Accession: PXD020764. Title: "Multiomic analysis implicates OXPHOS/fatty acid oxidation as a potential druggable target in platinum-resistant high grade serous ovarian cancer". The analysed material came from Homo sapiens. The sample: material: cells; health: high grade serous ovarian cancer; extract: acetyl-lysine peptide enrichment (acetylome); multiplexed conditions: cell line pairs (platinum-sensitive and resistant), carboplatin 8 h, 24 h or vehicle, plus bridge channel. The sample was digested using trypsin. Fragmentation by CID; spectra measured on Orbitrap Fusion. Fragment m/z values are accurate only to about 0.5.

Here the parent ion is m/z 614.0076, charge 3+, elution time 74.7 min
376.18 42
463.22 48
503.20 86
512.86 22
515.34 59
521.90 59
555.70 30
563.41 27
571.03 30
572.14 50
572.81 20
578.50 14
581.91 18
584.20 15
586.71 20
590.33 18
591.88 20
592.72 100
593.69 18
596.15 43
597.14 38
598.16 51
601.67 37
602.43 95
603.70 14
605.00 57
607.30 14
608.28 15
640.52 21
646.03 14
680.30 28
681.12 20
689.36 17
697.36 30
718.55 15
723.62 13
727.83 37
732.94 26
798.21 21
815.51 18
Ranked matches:
#1 [+229.1629]-NLAMGVNLTSM[+15.9949]SK[+229.1629] (prob. 90%)
Mods: a TMT 6/10/11-plex tag on the N-terminus, oxidation on M11 and a TMT 6/10/11-plex tag on K13
Chemical formula: C72[13C]8H140N18[15N]2O24S2
Calculated mass: 1839.0000 Da
Share of listed intensity explained: 27%
Cleavages seen: 5 of 12
Source protein: Proliferating cell nuclear antigen (PCNA, P12004)
Residues: 65-77
Neutral mass: 1839.001 Da
Order not fixed by the main ion series: N1-V6, N7-L8, S10-M11
Peak annotations: 376.18 -> y1, 463.22 -> y2, 521.90 -> b8++, 572.14 -> b9++, 608.28 -> precursor-H2O+++, 680.30 -> y4-NH3 or b11-H2O++, 689.36 -> b11++, 697.36 -> y4, 732.94 -> b12++, 798.21 -> y5, 815.51 -> b6